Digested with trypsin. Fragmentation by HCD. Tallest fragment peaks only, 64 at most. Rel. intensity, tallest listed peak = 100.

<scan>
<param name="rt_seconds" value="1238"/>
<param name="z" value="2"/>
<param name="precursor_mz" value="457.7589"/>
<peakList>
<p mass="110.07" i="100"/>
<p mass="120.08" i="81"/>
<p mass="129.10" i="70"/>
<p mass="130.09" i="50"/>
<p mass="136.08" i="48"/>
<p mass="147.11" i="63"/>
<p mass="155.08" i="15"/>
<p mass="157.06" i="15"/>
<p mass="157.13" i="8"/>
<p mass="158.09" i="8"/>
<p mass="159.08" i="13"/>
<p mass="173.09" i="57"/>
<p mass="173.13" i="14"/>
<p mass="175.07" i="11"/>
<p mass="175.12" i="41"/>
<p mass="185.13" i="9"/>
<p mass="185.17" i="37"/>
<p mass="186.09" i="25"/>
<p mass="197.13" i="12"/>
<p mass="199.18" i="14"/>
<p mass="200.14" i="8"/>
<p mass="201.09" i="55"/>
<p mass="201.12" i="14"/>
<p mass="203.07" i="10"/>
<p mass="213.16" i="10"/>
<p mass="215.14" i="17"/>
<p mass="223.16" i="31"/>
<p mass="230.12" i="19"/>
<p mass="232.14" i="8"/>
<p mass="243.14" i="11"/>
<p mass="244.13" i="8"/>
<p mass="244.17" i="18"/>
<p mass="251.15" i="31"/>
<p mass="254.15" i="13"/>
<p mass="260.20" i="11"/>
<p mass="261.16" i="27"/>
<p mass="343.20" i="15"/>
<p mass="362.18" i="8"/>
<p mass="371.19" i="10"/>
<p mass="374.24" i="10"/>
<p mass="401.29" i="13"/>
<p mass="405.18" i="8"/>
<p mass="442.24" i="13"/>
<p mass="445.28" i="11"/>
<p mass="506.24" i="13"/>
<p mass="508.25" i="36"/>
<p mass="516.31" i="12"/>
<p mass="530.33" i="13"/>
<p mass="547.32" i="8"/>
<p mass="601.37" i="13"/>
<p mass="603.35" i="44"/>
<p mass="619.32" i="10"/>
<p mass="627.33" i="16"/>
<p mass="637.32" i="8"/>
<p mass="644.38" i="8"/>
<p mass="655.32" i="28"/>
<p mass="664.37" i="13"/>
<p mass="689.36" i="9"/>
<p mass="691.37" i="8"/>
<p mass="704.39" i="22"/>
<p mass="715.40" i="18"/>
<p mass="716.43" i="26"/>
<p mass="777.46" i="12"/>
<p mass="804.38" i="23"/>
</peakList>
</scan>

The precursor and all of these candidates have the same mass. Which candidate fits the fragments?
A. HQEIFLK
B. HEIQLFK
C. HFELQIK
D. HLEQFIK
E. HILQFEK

D = HLEQFIK.

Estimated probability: 95%
Identified fragments:
ion	m/z
Imm-H	110.07
Imm-F	120.08
y1-H2O	129.10
y1-NH3	130.09
y1	147.11
a2	223.16
b2	251.15
y2	260.20
b3-H2O	362.18
LEQ internal	371.19
EQF internal	405.18
b4	508.25
a5	627.33
b5-H2O	637.32
b5	655.32
y5	664.37
y6	777.46